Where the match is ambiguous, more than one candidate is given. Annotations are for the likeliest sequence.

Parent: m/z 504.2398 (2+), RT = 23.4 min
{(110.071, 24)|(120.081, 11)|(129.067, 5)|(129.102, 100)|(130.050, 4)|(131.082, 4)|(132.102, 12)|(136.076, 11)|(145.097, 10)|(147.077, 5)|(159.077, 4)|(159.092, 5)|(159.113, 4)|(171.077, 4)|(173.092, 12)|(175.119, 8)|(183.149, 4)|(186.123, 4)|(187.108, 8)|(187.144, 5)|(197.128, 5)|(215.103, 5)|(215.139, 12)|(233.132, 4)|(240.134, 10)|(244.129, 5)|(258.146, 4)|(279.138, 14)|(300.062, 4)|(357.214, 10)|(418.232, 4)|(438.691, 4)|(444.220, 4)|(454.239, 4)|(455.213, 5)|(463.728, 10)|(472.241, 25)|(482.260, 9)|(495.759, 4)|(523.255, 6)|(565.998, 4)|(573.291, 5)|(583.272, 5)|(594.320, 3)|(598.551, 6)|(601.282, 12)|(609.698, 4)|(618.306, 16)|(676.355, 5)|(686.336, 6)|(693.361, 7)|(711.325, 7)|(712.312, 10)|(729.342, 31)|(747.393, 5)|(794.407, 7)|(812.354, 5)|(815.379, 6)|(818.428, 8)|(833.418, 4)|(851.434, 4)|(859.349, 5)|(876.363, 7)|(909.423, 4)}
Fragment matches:
y1 +L: 132.102
y2 +M[Oxidation]: 279.138
b2 +KE: 258.146
b3 +V: 357.214
b4 +D: 472.241
b5 +E: 601.282
b6 +Q: 729.342
b7++ +M[Oxidation]: 438.691
y2-CH4SO: 215.139
y6-CH4SO: 686.336
y7-CH4SO: 815.379
b2-H2O: 240.134
b4-NH3: 455.213
b5-H2O: 583.272
b6-H2O: 711.325
b6-NH3: 712.312
b7-NH3: 859.349
a5: 573.291
Shortlist: {"KEVDEQM[Oxidation]L": "firm"}
Calculated mass: 1006.4641 Da
Error: +0.9 ppm
Share of listed intensity explained: 32%
Bond coverage: 6 of 7
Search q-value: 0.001
Precursor neutral mass: 1006.465 Da
Stretches of unproven order: K1-E2

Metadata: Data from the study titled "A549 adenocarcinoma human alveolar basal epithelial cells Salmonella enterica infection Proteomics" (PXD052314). The study's record names Escherichia coli and Homo sapiens. The sample: strain: A549; material: cells. Data were acquired on peptides that had not been treated with a protease. Instrument: Orbitrap Exploris 480; fragmentation: HCD.